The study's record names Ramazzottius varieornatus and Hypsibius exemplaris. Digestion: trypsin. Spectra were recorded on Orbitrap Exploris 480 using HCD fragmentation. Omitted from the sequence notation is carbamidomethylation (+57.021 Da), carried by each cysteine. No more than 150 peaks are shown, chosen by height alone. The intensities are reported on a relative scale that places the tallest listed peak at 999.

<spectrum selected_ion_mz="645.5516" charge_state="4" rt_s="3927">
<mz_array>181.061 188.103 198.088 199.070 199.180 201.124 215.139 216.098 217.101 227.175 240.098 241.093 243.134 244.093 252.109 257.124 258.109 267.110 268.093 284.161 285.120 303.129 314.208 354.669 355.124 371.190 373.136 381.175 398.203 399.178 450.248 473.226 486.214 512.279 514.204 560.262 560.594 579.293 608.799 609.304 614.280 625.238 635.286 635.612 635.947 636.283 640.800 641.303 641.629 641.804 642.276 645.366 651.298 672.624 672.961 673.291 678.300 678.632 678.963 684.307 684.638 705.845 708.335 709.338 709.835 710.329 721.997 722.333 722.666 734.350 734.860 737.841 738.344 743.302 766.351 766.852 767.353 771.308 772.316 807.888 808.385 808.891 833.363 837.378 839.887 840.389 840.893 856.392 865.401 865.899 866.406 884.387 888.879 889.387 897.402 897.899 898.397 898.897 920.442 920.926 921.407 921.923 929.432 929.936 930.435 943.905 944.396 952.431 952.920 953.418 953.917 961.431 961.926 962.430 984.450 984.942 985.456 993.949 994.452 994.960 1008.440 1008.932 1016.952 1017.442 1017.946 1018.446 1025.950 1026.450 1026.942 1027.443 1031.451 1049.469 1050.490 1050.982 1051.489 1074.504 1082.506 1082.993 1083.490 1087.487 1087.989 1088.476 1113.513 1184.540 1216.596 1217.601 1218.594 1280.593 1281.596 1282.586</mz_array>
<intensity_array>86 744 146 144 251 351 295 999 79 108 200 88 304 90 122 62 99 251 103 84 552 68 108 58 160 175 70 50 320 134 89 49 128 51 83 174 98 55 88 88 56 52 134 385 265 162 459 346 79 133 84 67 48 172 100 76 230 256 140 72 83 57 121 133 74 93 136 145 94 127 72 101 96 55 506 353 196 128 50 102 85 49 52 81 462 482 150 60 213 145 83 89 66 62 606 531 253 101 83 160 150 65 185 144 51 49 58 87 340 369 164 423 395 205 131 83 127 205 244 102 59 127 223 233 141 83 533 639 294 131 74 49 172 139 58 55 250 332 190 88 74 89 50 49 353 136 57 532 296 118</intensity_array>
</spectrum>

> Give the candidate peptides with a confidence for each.
NTSIIEQDFGGHPAQFEEEM(ox)RK
Confidence in the match: 99%

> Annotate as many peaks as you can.
y3 (450.25), y4 (579.29), y5 (708.34), y5(2+) (354.67), y6 (837.38), y7 (984.45), y10 (1280.59), y10(2+) (640.80), y11(2+) (709.34), y11(3+) (473.23), y12(2+) (737.84), y13(2+) (766.35), y14(2+) (839.89), y14(3+) (560.26), y15(2+) (897.40), y16(2+) (961.43), y17(2+) (1025.95), y17(3+) (684.31), y18(2+) (1082.51), y18(3+) (722.00), b2 (216.10), b3 (303.13), b14(2+) (734.35), y7-CH4SO (920.44), y10-CH4SO (1216.60), y10-CH4SO(2+) (608.80), y12-CH4SO(2+) (705.85), y14-CH4SO(2+) (807.89), y15-CH4SO(2+) (865.40), y15-NH3(2+) (888.88), y16-CH4SO(2+) (929.43), y16-H2O(2+) (952.43), y16-NH3(2+) (952.92), y17-CH4SO(2+) (993.95), y17-H2O(2+) (1016.95), y18-CH4SO(2+) (1050.49), b2-H2O (198.09), b2-NH3 (199.07), b3-H2O (285.12), b4-H2O (398.20), b5-NH3 (512.28), b10-NH3 (1088.48), a2 (188.10), internal II-CO (199.18), internal SI (201.12), internal IE-CO (215.14), internal II (227.18), internal EQ-H2O (240.10), internal IE (243.13), internal QD (244.09), internal GGH (252.11), internal EQ (258.11), internal SII (314.21), internal EQD-H2O (355.12), internal IEQ (371.19), internal EQD (373.14), internal FGGH (399.18), b2 isotope (217.10), y14(3+) isotope (560.59), y10-CH4SO(2+) isotope (609.30), y10(2+) isotope (641.30), y10(2+) 2nd isotope (641.80), y17(3+) isotope (684.64), y11(2+) isotope (709.84), y18(3+) isotope (722.33), y18(3+) 2nd isotope (722.67), y12(2+) isotope (738.34), y13(2+) isotope (766.85), y13(2+) 2nd isotope (767.35), y14-CH4SO(2+) isotope (808.39), y14-CH4SO(2+) 2nd isotope (808.89), y14(2+) isotope (840.39), y14(2+) 2nd isotope (840.89), y15-CH4SO(2+) isotope (865.90), y15-CH4SO(2+) 2nd isotope (866.41), y15-NH3(2+) isotope (889.39), y15(2+) isotope (897.90), y15(2+) 2nd isotope (898.40), y15(2+) 3rd isotope (898.90), y16-CH4SO(2+) isotope (929.94), y16-CH4SO(2+) 2nd isotope (930.44), y16-NH3(2+) isotope (953.42), y16-NH3(2+) 2nd isotope (953.92), y16(2+) isotope (961.93), y16(2+) 2nd isotope (962.43), y7 isotope (985.46), y17-CH4SO(2+) isotope (994.45), y17-CH4SO(2+) 2nd isotope (994.96), y17(2+) isotope (1026.45), y10-CH4SO isotope (1217.60), y10-CH4SO 2nd isotope (1218.59), y10 isotope (1281.60)

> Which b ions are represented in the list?
b2, b3 and b14.

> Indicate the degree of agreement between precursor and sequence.
The error is +0.6 ppm relative to the theoretical m/z of 645.5512.

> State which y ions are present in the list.
y3, y4, y5, y6, y7, y10, y11, y12, y13, y14, y15, y16, y17 and y18.